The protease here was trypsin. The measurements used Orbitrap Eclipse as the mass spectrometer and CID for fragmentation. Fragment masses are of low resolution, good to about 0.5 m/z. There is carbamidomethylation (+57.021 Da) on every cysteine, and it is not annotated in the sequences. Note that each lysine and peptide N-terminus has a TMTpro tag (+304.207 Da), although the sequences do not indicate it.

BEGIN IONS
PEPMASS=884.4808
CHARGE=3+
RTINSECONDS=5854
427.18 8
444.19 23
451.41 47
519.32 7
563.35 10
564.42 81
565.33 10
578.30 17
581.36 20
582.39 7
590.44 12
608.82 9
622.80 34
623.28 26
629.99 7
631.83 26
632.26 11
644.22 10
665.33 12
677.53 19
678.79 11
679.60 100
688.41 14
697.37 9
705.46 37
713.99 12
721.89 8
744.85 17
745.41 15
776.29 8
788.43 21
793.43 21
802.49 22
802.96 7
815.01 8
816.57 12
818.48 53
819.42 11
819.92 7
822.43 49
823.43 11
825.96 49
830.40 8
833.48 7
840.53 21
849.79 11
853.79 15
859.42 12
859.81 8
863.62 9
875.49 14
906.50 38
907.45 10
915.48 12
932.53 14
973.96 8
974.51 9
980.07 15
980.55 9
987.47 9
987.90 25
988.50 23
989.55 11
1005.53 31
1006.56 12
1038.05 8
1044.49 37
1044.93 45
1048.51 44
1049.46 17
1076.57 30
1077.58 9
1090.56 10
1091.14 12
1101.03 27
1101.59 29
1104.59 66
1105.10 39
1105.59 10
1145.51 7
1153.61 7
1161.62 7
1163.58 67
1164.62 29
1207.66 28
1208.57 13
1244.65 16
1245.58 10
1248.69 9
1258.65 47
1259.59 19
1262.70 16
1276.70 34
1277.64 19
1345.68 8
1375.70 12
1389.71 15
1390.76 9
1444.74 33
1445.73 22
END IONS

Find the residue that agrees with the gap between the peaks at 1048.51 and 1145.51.
gap=97.00; residue=proline (P); residue mass=97.05

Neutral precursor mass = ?
First m/z − 1.00728, then × 3: 2650.421 Da.

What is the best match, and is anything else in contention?
1. SGEPFPEPISVGYM(+15.99)YILK - 99%

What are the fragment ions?
y(1) 451.41 | y(2) 564.42 | y(2) 13C 565.33 | b(3) 578.30 | b(9)^2 629.99 | y(3) 677.53 | y(9)^2 697.37 | b(11)-H2O^2 713.99 | y(11)^2 802.49 | b(5) 822.43 | b(5) 13C 823.43 | y(4) 840.53 | b(14)^2 906.50 | y(13)^2 915.48 | b(15)^2 987.90 | y(15)^2 1038.05 | b(16)^2 1044.93 | b(7) 1048.51 | b(7) 13C 1049.46 | b(17)^2 1101.03 | b(8) 1145.51 | y(7) 1207.66 | y(7) 13C 1208.57 | b(9) 1258.65 | b(9) 13C 1259.59 | b(10) 1345.68 | b(11) 1444.74 | b(11) 13C 1445.73